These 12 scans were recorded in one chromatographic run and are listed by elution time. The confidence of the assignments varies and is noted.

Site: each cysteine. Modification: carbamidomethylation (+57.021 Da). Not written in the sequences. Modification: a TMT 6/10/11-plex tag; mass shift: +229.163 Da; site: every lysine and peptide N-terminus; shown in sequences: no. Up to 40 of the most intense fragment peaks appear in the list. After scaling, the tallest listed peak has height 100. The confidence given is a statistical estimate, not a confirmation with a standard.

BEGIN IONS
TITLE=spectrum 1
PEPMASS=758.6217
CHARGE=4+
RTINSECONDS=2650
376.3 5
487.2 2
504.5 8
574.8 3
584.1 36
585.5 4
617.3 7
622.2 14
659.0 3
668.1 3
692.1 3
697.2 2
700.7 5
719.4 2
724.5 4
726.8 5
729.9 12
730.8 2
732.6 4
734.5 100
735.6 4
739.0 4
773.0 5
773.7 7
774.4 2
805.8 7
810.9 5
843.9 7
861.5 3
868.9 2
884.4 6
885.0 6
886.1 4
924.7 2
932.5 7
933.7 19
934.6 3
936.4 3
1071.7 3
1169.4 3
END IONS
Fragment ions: 376.3 (y1) | 504.5 (y2) | 584.1 (y8 2+) | 617.3 (y3) | 732.6 (y4) | 734.5 (p-H3PO4 4+) | 861.5 (y5) | 868.9 (b13 2+) | 884.4 (b14-H3PO4 2+) | 932.5 (y6) | 933.7 (b14 2+)
Assignment: RTQSS(+79.97)GQDGRPQEEPHAEDLQK 40%; or RTQS(+79.97)SGQDGRPQEEPHAEDLQK 40%; or RT(+79.97)QSSGQDGRPQEEPHAEDLQK 20%
The peaks do not settle the modification site.
Taxon: Mus musculus

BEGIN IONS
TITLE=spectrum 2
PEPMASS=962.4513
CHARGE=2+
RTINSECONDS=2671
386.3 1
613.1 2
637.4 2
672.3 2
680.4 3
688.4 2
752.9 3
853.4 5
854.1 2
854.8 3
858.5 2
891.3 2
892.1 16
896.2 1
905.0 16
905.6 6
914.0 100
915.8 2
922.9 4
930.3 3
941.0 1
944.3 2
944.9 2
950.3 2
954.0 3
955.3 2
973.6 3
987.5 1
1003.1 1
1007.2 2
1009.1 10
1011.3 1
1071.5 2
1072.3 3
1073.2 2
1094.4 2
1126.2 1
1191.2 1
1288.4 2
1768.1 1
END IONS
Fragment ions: 386.3 (b2) | 637.4 (y4) | 688.4 (b5) | 853.4 (y6) | 858.5 (b7-H3PO4) | 973.6 (b8-H3PO4) | 1071.5 (b8)
Assignment: GVTSNTS(+79.97)DSESSSK 60%; or GVTSNT(+79.97)SDSESSSK 20%; or GVTS(+79.97)NTSDSESSSK 5%; or none of these 15%
The peaks do not settle the modification site.
Taxon: Mus musculus

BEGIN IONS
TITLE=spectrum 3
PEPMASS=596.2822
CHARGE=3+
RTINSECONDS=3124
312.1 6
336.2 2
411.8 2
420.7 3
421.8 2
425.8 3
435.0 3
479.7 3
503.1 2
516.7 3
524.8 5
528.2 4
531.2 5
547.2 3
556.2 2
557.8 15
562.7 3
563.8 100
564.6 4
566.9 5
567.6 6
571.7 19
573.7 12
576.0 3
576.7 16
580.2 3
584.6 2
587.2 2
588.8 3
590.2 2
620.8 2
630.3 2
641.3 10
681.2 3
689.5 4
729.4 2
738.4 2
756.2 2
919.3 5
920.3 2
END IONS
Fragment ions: 312.1 (y2) | 524.8 (b7-H3PO4 2+) | 528.2 (y4) | 563.8 (p-H3PO4 3+) | 573.7 (b7 2+) | 630.3 (b8 2+) | 641.3 (y5) | 689.5 (b10-H3PO4 2+) | 756.2 (y6) | 919.3 (y7) | 920.3 (y7 isotope)
Assignment: RES(+79.97)SVYDISEHR 50%; or RESS(+79.97)VYDISEHR 45%
The peaks do not settle the modification site.
Taxon: Mus musculus

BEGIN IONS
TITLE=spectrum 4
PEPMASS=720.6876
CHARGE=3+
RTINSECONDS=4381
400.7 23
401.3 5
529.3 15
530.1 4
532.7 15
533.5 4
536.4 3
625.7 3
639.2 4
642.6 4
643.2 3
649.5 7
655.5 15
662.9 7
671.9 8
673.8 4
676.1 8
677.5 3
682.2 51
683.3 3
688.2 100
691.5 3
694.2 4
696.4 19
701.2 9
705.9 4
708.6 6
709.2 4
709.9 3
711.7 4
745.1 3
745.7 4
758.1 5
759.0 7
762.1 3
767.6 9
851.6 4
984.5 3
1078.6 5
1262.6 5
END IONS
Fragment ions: 400.7 (b4-H3PO4 2+) | 529.3 (y5) | 530.1 (y5 isotope) | 682.2 (b9 2+) | 688.2 (p-H3PO4 3+) | 696.4 (y6) | 767.6 (b11-H3PO4 2+) | 1078.6 (y10) | 1262.6 (y12)
Assignment: SGKS(+79.97)PSPSPTS(+79.97)PGSLR 35%; or SGKS(+79.97)PSPS(+79.97)PTSPGSLR 20%; or SGKS(+79.97)PS(+79.97)PSPTSPGSLR 15%; or none of these 30%
The peaks do not settle the modification site.

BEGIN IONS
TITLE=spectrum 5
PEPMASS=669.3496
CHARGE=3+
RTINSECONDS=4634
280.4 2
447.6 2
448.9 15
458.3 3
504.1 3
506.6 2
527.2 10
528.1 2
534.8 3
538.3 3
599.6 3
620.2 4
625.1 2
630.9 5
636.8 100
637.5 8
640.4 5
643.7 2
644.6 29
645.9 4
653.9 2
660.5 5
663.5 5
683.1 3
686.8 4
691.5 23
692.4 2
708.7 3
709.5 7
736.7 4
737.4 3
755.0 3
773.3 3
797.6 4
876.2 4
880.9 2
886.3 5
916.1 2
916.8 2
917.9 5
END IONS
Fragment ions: 448.9 (y6 2+) | 458.3 (b2) | 527.2 (b3-H3PO4) | 528.1 (b3-H3PO4 isotope) | 534.8 (y8 2+) | 625.1 (b3) | 636.8 (p-H3PO4 3+) | 640.4 (b11-H3PO4 2+) | 691.5 (y11 2+) | 709.5 (y4-NH3) | 797.6 (y5)
Assignment: DLS(+79.97)PSEGDVAPPKR 98%
Elemental formula: C78[13C]8H143N20[15N]2O30P | Precursor mass error: -0.9 ppm | Taxon: Mus musculus | Order not fixed by the main ion series: D1-L2, P4-E6, G7-D8, A10-R14

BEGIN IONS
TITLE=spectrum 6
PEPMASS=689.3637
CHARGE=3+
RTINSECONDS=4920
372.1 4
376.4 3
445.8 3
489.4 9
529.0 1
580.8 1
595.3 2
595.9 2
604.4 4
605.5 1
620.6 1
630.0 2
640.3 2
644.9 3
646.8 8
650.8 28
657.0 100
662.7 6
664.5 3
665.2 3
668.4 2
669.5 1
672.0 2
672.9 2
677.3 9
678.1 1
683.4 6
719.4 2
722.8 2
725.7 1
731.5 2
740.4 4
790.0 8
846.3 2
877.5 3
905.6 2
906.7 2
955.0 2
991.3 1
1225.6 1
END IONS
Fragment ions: 376.4 (y1) | 445.8 (b4-H3PO4 2+) | 489.4 (y2) | 604.4 (y3) | 605.5 (y3 isotope) | 657.0 (p-H3PO4 3+) | 719.4 (y4) | 722.8 (b9-H2O 2+) | 731.5 (y11-H2O 2+) | 877.5 (y6) | 1225.6 (y9)
Assignment: KSS(+79.97)FSNSADDIK 65%; or KS(+79.97)SFSNSADDIK 30%
The peaks do not settle the modification site.
Taxon: Mus musculus

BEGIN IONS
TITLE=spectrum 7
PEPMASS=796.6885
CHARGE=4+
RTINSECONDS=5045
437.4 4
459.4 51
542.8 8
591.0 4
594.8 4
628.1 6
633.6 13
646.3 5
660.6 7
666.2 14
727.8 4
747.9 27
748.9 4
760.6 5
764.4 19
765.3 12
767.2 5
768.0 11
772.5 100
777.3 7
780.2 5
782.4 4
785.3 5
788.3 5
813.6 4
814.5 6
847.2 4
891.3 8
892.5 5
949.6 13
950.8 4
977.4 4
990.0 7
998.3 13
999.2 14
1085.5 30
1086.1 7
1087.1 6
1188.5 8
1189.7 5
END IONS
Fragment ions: 459.4 (y4 2+) | 542.8 (y5 2+) | 633.6 (y11 3+ or y12-H3PO4 3+) | 646.3 (b4) | 666.2 (y12 3+) | 764.4 (y8-H3PO4 2+) | 772.5 (p-H3PO4 4+) | 891.3 (b7) | 892.5 (b7 isotope) | 949.6 (y12-H3PO4 2+) | 998.3 (y12 2+) | 1085.5 (b18-H3PO4 2+) | 1188.5 (b10) | 1189.7 (b10 isotope)
Assignment: TESVTSGPLSPEGSPSKS(+79.97)PSKK 75%; or TESVTSGPLSPEGSPS(+79.97)KSPSKK 5%; or none of these 20%
The peaks do not settle the modification site.
Taxon: Mus musculus

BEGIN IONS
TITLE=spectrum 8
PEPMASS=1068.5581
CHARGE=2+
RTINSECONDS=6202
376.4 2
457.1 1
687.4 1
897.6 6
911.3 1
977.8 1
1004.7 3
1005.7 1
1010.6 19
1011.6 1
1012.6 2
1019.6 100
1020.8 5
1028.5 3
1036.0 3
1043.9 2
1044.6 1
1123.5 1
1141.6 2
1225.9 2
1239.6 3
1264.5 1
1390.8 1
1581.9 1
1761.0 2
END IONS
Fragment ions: 897.6 (y6) | 1012.6 (y7) | 1019.6 (p-H3PO4 2+) | 1141.6 (b9-H3PO4) | 1225.9 (y9) | 1239.6 (b9)
Assignment: ASS(+79.97)LNENVDHSALLK 55%; or AS(+79.97)SLNENVDHSALLK 35%
The peaks do not settle the modification site.
Taxon: Mus musculus

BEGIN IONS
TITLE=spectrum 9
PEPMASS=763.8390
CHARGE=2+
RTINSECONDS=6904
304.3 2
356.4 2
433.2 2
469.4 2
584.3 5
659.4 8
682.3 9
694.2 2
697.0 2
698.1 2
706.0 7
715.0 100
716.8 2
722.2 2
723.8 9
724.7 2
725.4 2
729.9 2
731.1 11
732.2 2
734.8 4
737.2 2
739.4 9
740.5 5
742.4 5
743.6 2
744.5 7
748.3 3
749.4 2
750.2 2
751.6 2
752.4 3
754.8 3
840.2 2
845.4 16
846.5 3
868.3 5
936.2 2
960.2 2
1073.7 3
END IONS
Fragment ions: 304.3 (y2) | 433.2 (y3) | 469.4 (b3-H3PO4) | 584.3 (b4-H3PO4) | 659.4 (y5) | 682.3 (b4) | 715.0 (p-H3PO4 2+) | 754.8 (p-H2O 2+) | 845.4 (y6) | 846.5 (y6 isotope) | 868.3 (b5) | 1073.7 (y8)
Assignment: GS(+79.97)LDWPEEER 99%
Elemental formula: C60[13C]4H97N15[15N]O25P | Precursor mass error: -1.2 ppm | Taxon: Mus musculus | Order not fixed by the main ion series: G1-S2, L3-D4, P6-E7, E9-R10

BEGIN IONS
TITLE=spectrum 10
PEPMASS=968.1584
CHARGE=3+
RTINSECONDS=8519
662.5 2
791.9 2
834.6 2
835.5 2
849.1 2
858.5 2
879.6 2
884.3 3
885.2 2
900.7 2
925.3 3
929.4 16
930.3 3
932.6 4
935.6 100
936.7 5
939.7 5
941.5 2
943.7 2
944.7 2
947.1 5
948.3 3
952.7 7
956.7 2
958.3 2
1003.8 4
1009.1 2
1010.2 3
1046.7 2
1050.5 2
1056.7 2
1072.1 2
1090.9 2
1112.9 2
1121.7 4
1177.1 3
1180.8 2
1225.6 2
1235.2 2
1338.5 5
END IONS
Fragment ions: 884.3 (b6) | 885.2 (b6 isotope) | 935.6 (p-H3PO4 3+) | 941.5 (b12 2+) | 1010.2 (y15 2+) | 1056.7 (b14 2+) | 1072.1 (b15-H3PO4 2+)
Assignment: SLPELDRDKS(+79.97)DSETEGLVFAR 55%; or SLPELDRDKSDS(+79.97)ETEGLVFAR 25%; or none of these 20%
The peaks do not settle the modification site.

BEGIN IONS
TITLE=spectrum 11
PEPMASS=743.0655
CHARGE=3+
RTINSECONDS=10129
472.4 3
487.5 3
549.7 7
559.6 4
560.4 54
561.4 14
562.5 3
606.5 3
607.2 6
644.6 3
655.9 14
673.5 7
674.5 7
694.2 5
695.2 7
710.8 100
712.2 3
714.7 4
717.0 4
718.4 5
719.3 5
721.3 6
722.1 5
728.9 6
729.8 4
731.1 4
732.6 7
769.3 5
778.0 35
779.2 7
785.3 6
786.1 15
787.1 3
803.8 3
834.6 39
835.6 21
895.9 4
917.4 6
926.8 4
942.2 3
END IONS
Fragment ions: 560.4 (y3) | 561.4 (y3 isotope) | 655.9 (b9 2+) | 710.8 (p-H3PO4 3+) | 728.9 (b11-H3PO4 2+) | 778.0 (b11 2+) | 785.3 (b12-H3PO4 2+) | 834.6 (b12 2+)
Assignment: SLDRLDS(+79.97)VDMLLPSK 90%; or S(+79.97)LDRLDSVDMLLPSK 5%
The peaks do not settle the modification site.
Elemental formula: C88[13C]8H166N21[15N]2O32PS | Precursor mass error: +0.5 ppm | Taxon: Mus musculus | Order not fixed by the main ion series: S1-D9, M10-L11, P13-K15

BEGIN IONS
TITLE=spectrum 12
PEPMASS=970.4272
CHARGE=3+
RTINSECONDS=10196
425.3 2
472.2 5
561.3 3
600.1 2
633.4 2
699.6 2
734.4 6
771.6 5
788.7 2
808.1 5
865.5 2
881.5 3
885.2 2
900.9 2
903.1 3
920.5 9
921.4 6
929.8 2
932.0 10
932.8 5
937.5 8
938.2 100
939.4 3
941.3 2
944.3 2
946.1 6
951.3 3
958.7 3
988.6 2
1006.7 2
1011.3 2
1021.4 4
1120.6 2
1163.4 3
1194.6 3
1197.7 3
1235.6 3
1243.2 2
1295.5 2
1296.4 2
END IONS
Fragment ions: 425.3 (y3) | 633.4 (y5) | 734.4 (y6) | 808.1 (y13 2+) | 865.5 (y14 2+) | 920.5 (y7) | 921.4 (y7 isotope) | 938.2 (p-H3PO4 3+) | 1120.6 (y9) | 1197.7 (b9-H3PO4) | 1235.6 (y10) | 1243.2 (b19 2+)
Assignment: LEPSDLS(+79.97)EDSEYDSIWTAHSYR 85%; or LEPS(+79.97)DLSEDSEYDSIWTAHSYR 15%
The peaks do not settle the modification site.
Elemental formula: C121[13C]4H183N29[15N]O48P | Precursor mass error: -1.6 ppm | Taxon: Mus musculus | Order not fixed by the main ion series: L1-E8, S10-Y12, S14-I15, A18-H19, S20-R22

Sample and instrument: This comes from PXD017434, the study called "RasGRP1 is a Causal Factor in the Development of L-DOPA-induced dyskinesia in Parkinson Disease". The sample under study is from Mus musculus. Recorded for this sample: material: striatum; treatment: L-DOPA; extract: phosphopeptide enrichment (Fe-NTA). Proteins were cut into peptides with trypsin. Tandem mass spectra were obtained on Orbitrap Fusion by means of CID fragmentation. MS2 resolution: low (0.5 m/z tolerance).